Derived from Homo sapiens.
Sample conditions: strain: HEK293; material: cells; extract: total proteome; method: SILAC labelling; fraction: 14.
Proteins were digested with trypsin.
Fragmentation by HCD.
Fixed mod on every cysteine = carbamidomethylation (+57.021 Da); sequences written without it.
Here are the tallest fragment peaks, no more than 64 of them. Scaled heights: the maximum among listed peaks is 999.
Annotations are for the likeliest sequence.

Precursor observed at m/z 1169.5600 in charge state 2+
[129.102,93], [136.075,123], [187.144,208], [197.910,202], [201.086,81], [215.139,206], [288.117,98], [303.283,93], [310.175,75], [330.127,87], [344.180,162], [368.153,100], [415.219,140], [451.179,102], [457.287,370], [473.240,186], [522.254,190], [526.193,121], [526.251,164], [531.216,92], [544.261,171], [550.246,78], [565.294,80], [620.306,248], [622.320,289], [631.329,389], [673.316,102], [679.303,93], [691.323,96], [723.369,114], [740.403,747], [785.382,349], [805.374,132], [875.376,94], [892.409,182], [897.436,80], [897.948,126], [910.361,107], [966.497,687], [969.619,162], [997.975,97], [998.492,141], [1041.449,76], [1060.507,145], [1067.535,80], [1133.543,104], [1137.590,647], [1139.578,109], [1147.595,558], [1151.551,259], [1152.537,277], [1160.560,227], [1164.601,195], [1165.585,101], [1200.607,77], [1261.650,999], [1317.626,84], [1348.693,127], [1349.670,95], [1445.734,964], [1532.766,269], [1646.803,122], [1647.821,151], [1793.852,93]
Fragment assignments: y4+ = 457.29, y7+ +PGE = 740.40, y9+ +PE = 966.50, y10+ +T = 1067.54, y11+ +P = 1164.60, y12+ +P = 1261.65, y12++ = 631.33, y13+ +S = 1348.69, y14+ +P = 1445.73, y14++ = 723.37, y15+ +S = 1532.77, y16+ +N = 1646.80, y17+ +F = 1793.85, y17++ = 897.44, b2+ +TL = 215.14, b3+ +E = 344.18, b4+ +A = 415.22, b5+ +E = 544.26, b6+ +F = 691.32, b7+ +N = 805.37, b8+ +S = 892.41, y1-H2O+ = 129.10, y12-H2O++ = 622.32, b5-H2O+ = 526.25, b6-H2O+ = 673.32, b8-NH3+ = 875.38, a2+ = 187.14, precursor-NH3++ = 1160.56, internal-EA = 201.09, internal-EAE = 330.13, internal-PPTPE = 522.25
Shortlist: {"TLEAEFNSPSPPTPEPGEGPRK isolated at M+1": 0.80, "TLEAEFN(+0.98)SPSPPTPEPGEGPRK": 0.10}
A deamidated peptide is hard to tell from a heavier isotope of the unmodified one.
From protein: Shootin-1 (SHTN1, A0MZ66)
Protein positions: 525-546
Protein's organism: Homo sapiens
Observed mass: 2337.105 Da (M+1 peak)